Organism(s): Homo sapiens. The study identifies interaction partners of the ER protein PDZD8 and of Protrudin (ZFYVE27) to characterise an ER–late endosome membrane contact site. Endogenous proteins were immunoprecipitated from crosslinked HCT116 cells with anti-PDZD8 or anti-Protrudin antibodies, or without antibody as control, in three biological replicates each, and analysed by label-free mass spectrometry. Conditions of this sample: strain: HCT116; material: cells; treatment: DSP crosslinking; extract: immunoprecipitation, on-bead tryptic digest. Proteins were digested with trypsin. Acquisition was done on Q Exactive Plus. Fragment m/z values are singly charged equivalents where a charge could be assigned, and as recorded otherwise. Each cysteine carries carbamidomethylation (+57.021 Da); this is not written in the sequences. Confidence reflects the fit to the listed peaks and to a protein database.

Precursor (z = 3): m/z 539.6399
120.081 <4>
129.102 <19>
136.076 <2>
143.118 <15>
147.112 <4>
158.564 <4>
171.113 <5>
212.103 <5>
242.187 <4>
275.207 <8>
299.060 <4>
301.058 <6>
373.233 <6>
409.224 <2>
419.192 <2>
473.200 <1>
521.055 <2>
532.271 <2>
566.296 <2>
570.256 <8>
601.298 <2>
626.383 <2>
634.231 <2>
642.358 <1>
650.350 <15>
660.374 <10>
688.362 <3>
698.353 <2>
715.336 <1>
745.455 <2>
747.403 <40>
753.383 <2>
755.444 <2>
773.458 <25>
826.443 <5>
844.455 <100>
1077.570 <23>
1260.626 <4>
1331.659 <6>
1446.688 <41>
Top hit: LKVFDGIPPPYDKK (prob. 0.99)
Chemical formula: C78H121N17O20
Calculated mass: 1615.8974 Da
Precursor mass error: +0.3 ppm
Explained intensity: 71%
Cleavages seen: 7 of 13
Stretches of unproven order: L1-K2, V3-G6, P10-D12
Peak assignments: y7 844.455, y6 747.403, b7 773.458, y1-18 129.102, y5 650.350, internal-GI-28 143.118, b6 660.374, internal-PPPYD 570.256, y2 275.207, internal-GI 171.113, y7-18 826.443, y1 147.112, Imm-F 120.081, b2 242.187, y12^2 688.362, a7 745.455, Imm-Y 136.076, internal-PPPYDK 698.353, internal-VFDG 419.192, b7-18 755.444, internal-PPYDK 601.298, internal-PPYD 473.200, b6-18 642.358